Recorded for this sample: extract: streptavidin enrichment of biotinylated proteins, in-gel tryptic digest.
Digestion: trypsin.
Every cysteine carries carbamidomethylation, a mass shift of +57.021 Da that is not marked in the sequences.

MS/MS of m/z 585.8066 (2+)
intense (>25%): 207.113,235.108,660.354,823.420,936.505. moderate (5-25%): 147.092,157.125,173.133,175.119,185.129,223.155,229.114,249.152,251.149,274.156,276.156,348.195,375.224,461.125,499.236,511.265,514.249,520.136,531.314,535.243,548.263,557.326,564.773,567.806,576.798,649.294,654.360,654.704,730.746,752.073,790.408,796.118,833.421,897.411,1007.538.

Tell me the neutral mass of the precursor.
The value is 1169.599 Da, the product of (m/z − 1.00728) and 2.

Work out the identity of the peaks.
m/z 185.129: AI internal
m/z 207.113: a2
m/z 235.108: b2
m/z 276.156: y2
m/z 348.195: b3
m/z 375.224: y3
m/z 531.314: y5
m/z 576.798: p-H2O²⁺
m/z 660.354: y6
m/z 823.420: y7
m/z 936.505: y8
m/z 1007.538: y9

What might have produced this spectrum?
YAIYEGVVEK
Match probability: 99%
Other possibilities: nothing close

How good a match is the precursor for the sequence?
The error is +1.5 ppm relative to the theoretical m/z of 585.8057.

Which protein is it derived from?
RNA helicase (TGME49_312280, A0A125YKC6), residues 240 to 249.

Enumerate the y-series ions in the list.
y2, y3, y5, y6, y7, y8 and y9.

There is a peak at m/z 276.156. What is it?
The peak at m/z 276.156 is y2: the last 2 residues (EK), charge 1+.